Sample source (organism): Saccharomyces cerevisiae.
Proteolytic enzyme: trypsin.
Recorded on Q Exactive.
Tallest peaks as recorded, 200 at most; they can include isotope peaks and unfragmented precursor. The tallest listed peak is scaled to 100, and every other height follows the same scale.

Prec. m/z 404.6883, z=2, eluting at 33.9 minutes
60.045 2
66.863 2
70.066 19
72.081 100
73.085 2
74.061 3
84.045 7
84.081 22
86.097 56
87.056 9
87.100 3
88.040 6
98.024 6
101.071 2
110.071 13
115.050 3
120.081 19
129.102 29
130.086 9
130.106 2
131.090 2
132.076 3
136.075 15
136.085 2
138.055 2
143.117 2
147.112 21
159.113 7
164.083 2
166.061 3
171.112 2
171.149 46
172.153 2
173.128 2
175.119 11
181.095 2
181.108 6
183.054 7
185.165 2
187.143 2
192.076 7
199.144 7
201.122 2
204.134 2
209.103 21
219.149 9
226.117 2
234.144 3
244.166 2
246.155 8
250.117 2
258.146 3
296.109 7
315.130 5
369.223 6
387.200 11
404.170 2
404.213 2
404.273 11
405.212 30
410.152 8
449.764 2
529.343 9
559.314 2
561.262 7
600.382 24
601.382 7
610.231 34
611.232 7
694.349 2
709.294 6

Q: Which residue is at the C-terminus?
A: Lysine, symbol K.

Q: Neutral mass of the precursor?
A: 807.362 Da, calculated as (m/z − 1.00728) × 2.

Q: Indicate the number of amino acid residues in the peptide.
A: 7 amino acid residues.

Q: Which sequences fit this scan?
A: VVAENC(+45.99)K (almost certain)

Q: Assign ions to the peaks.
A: imm V = 72.081, imm V iso1 = 73.085, imm E-H2O = 84.045, imm K-NH3 = 84.081, imm N = 87.056, y1-H2O = 129.102, y1-NH3 = 130.086, y1-H2O iso1 = 130.106, y1-NH3 iso1 = 131.090, y1 = 147.112, a2 = 171.149, a2 iso1 = 172.153, b2 = 199.144, y2 = 296.109, int AEN = 315.130, y3 = 410.152, y5 = 610.231, y5 iso1 = 611.232, y6 = 709.294